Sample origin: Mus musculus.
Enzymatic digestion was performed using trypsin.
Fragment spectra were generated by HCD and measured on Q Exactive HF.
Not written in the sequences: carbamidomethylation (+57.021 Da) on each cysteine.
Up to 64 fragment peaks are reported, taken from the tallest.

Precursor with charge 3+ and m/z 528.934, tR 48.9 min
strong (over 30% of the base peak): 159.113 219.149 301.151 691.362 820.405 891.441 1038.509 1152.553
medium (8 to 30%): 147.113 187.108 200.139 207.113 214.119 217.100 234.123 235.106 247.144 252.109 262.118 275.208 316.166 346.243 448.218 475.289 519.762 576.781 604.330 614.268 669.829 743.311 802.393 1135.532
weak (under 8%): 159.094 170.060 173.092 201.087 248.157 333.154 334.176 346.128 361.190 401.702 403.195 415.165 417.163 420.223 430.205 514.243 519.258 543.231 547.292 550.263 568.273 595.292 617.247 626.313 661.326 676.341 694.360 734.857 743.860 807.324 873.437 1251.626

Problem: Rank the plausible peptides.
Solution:
- VFSVNFAESEEAKK 99%

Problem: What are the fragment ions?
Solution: 147.113: y1; 275.208: y2; 346.243: y3; 475.289: y4; 604.330: y5; 691.362: y6; 820.405: y7; 891.441: y8; 1038.509: y9; 519.762: y9^2; 1152.553: y10; 576.781: y10^2; 1251.626: y11; 626.313: y11^2; 669.829: y12^2; 247.144: b2; 334.176: b3; 547.292: b5; 694.360: b6; 802.393: y7-H2O; 401.702: y7-H2O^2; 873.437: y8-H2O; 1135.532: y10-NH3; 568.273: y10-NH3^2; 734.857: y13-NH3^2; 316.166: b3-H2O; 676.341: b6-H2O; 219.149: a2; 159.113: int. SV-CO; 173.092: int. AE-CO; 187.108: int. SV; 200.139: int. AK; 201.087: int. AE; 207.113: int. FS-CO; 214.119: int. VN; 234.123: int. NF-CO; 235.106: int. FS; 262.118: int. NF; 301.151: int. SVN; 333.154: int. NFA; 361.190: int. VNF; 417.163: int. AESE; 448.218: int. FSVN

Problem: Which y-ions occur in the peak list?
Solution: y1, y2, y3, y4, y5, y6, y7, y8, y9, y10, y11 and y12.